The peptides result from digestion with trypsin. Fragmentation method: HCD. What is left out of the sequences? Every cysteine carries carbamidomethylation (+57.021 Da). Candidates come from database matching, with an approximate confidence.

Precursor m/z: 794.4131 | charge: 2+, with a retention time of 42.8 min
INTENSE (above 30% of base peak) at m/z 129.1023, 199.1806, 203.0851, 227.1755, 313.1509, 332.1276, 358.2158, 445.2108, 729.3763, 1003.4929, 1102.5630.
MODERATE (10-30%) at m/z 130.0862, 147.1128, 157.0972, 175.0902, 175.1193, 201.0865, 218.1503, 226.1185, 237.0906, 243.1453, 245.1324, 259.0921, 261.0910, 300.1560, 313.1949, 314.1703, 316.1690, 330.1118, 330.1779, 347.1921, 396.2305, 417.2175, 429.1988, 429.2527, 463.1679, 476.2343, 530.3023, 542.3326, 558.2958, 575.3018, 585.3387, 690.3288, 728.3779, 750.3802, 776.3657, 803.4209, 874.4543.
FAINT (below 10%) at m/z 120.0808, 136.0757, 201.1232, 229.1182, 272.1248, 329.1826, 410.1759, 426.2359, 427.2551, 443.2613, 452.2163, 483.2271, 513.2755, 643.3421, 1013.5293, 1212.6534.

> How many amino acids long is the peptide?
Length: 14 residues.

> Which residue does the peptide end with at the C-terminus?
K = lysine.

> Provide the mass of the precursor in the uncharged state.
It comes to 1586.812 Da, via (m/z − 1.00728) × 2.

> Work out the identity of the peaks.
{"147.1128": "y1", "218.1503": "y2", "347.1921": "y3", "476.2343": "y4", "575.3018": "y5", "690.3288": "y6", "803.4209": "y7", "874.4543": "y8", "1003.4929": "y9", "1102.5630": "y10", "157.0972": "b1", "585.3387": "b5", "1013.5293": "b9", "130.0862": "y1-NH3", "201.1232": "y2-NH3", "329.1826": "y3-H2O", "1212.6534": "y11-H2O", "226.1185": "b2-H2O", "129.1023": "a1", "330.1779": "a3", "300.1560": "internal VEA", "314.1703": "internal EAI", "429.1988": "internal EAID"}

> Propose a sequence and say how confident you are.
[+43.0058]-LSNKVEAIDVEEAK, 0.99

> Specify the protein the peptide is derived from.
DNA replication licensing factor MCM4 (MCM4, P33991), residues 749 to 762.

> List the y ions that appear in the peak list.
y1, y2, y3, y4, y5, y6, y7, y8, y9 and y10.

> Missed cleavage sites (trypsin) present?
No cut occurred after K4, so the count is 1.